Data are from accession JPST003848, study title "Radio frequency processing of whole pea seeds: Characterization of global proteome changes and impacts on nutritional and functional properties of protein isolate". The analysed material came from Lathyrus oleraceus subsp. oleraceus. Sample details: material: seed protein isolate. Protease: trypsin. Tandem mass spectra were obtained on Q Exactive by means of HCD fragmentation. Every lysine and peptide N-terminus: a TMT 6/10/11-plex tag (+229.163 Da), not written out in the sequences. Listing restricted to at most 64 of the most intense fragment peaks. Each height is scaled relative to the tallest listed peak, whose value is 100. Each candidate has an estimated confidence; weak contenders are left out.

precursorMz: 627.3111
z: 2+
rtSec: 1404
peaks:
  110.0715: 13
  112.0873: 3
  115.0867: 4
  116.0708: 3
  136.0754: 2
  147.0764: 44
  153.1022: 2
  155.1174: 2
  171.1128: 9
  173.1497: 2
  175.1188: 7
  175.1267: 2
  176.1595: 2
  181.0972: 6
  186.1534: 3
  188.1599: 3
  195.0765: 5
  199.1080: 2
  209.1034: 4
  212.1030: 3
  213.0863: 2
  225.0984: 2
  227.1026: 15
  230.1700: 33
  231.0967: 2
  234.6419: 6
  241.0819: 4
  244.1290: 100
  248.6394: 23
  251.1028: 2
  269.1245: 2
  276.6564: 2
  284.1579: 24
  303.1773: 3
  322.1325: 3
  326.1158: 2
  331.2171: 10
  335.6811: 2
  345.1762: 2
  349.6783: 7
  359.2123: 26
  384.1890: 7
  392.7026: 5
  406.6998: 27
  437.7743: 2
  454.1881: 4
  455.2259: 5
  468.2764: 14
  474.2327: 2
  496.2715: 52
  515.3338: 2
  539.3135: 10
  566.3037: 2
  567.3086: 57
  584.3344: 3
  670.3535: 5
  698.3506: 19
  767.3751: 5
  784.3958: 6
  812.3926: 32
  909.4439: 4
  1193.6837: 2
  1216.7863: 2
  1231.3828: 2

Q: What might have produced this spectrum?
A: EHAMNPTPQ (99%)

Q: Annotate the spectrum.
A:
y1	147.0764
y2	244.1290
y3	345.1762
b1	359.2123
b2	496.2715
b3	567.3086
b4	698.3506
b4²⁺	349.6783
b5	812.3926
b5²⁺	406.6998
b6	909.4439
b6²⁺	455.2259
y2-NH3	227.1026
a1	331.2171
a2	468.2764
a3	539.3135
a4	670.3535
a5	784.3958
internal PT-CO	171.1128
internal PT-H2O	181.0972
internal PT	199.1080
internal HA	209.1034
internal NP	212.1030
internal HAMN	454.1881
immonium H	110.0715
whole tag	230.1700

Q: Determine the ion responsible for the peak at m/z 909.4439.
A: The ion observed at m/z 909.4439 is b6. It represents the first 6 residues (EHAMNP), charge 1+.

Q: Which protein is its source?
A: NADPH-dependent aldehyde reductase 1 (KIW84_030484, A0A9D4XPH4, Pisum sativum), residues 20 to 28.

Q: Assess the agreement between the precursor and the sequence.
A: Since the calculated m/z is 627.3109, the error works out to +0.3 ppm.

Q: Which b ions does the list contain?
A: b1, b2, b3, b4, b5 and b6.